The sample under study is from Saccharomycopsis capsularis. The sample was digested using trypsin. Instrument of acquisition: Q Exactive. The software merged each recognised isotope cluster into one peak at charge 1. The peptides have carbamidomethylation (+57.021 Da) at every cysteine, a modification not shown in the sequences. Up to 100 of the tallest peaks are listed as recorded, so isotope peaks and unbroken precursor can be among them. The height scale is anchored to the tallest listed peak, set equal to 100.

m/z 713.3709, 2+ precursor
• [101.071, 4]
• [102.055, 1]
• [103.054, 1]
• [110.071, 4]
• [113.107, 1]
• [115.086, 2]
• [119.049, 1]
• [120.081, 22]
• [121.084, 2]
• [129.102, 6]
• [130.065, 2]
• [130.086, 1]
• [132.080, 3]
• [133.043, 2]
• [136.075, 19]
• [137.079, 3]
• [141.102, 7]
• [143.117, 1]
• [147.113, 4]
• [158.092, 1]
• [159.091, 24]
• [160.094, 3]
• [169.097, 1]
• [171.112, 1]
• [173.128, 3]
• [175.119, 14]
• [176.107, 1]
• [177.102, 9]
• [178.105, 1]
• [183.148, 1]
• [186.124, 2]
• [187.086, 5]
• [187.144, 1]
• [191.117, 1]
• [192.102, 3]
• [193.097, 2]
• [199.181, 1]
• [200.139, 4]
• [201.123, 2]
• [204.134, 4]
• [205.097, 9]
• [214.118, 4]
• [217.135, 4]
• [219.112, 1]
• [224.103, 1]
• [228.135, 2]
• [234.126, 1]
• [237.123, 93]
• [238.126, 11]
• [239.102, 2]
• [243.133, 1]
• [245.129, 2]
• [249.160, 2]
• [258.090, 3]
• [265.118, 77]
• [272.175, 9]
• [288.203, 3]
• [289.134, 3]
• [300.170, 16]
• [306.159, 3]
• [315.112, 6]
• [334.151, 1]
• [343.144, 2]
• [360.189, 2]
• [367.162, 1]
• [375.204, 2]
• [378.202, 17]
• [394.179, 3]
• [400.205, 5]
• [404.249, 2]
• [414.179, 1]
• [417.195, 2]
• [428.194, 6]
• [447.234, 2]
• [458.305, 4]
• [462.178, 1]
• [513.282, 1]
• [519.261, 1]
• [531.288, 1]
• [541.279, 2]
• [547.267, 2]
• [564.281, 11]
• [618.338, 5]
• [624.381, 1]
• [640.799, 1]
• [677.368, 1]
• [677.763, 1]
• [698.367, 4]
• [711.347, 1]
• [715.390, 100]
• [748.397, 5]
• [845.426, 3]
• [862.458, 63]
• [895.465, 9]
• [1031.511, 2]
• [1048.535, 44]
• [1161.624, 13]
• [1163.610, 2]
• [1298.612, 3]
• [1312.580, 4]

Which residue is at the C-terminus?
Arginine, written R.

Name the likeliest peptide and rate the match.
TYLWFPCGIIR
Certainty: almost certain
Not ruled out: none close

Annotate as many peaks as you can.
mz,ion
175.119,y1+
288.203,y2+
458.305,y4+
618.338,y5+
715.390,y6+
862.458,y7+
1048.535,y8+
1161.624,y9+
265.118,b2+
378.202,b3+
564.281,b4+
711.347,b5+
158.092,y1-NH3+
698.367,y6-NH3+
845.426,y7-NH3+
1031.511,y8-NH3+
360.189,b3-H2O+
237.123,a2+
143.117,GI-CO internal
171.112,GI internal
217.135,FP-CO internal
245.129,FP internal
258.090,PC internal
272.175,LW-CO internal
300.170,LW internal
315.112,PCG internal
428.194,PCGI internal
462.178,FPCG internal
541.279,PCGII internal
120.081,immonium F
133.043,immonium C(cam)
136.075,immonium Y
159.091,immonium W
121.084,immonium F isotope
137.079,immonium Y isotope
160.094,immonium W isotope
238.126,a2+ isotope

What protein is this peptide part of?
Trs33 protein (DASC09_057010, A0AAV5QVB3, Saccharomycopsis crataegensis), residues 187 to 197.

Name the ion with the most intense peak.
The m/z 715.390 peak is y6+, meaning the last 6 residues (PCGIIR), charge 1+.

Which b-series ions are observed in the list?
b2, b3, b4 and b5.

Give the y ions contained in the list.
y1, y2, y4, y5, y6, y7, y8 and y9.